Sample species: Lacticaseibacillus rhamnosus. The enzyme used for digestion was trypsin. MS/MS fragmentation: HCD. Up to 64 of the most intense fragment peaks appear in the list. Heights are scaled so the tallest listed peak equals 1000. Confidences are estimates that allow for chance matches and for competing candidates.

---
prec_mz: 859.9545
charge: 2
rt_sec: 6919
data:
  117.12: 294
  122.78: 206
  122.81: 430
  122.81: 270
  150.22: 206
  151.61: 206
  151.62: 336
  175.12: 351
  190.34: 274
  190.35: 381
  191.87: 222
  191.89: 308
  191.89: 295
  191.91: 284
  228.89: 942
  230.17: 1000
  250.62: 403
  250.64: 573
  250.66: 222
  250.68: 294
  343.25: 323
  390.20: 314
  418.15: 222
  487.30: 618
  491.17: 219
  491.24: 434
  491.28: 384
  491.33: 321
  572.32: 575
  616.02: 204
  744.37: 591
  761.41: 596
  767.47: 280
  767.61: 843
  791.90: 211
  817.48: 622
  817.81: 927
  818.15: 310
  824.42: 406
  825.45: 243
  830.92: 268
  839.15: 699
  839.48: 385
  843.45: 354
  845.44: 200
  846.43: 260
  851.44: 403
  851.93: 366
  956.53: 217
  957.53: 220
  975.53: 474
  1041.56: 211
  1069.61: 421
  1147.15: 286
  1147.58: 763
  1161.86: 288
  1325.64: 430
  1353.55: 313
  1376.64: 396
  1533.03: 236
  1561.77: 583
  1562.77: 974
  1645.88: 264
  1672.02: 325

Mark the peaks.
230.17 -> whole tag, 1147.58 -> y10, 744.37 -> b5, 572.32 -> b3, 975.53 -> y8, 1069.61 -> b8, 851.44 -> prec-NH3^2, 1376.64 -> y12, 843.45 -> b6, 175.12 -> y1, 343.25 -> b1, 957.53 -> y8-H2O, 956.53 -> b7

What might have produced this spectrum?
{"[TMT6plex]-LNDGDVLLMENTR": "confident"}

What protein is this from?
Phosphoglycerate kinase (pgk, A0A0E3D3P6), residues 107 to 119.

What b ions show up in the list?
b1, b3, b5, b6, b7 and b8.

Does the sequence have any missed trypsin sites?
None present.

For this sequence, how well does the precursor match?
We calculate m/z 859.9509, so the error is +4.2 ppm.